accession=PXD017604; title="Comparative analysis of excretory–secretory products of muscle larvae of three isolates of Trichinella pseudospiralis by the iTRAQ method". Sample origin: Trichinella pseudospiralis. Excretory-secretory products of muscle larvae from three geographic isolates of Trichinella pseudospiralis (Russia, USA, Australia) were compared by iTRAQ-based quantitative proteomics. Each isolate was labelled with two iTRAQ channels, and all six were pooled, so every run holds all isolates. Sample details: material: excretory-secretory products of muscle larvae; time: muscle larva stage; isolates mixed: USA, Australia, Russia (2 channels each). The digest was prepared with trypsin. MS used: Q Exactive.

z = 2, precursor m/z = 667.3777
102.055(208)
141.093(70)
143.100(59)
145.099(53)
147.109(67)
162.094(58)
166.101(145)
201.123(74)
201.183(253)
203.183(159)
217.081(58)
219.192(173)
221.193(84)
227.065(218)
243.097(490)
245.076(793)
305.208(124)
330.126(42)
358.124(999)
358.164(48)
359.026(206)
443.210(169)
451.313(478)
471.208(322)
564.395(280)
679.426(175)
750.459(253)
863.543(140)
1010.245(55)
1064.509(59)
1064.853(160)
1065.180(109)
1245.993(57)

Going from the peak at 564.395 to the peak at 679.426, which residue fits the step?
A gap of 115.031 fits aspartate (D), residue mass 115.027.

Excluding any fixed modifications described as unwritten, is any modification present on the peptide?
Yes. On the peptide: acetylation on the N-terminus and an iTRAQ 8-plex tag on K9.

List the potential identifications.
{"[Acetyl]-AEDILADLK[iTRAQ8plex]": "firm"}

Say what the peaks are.
  358.124 b_3
  245.076 internal ED
  243.097 b_2
  451.313 y_1
  471.208 b_4
  564.395 y_2
  750.459 y_4
  227.065 internal ED-H2O
  102.055 immonium E
  679.426 y_3
  443.210 a_4
  863.543 y_5
  217.081 internal ED-CO
  330.126 a_3

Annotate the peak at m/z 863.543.
m/z 863.543 is y_5: the last 5 residues (LADLK), charge 1+.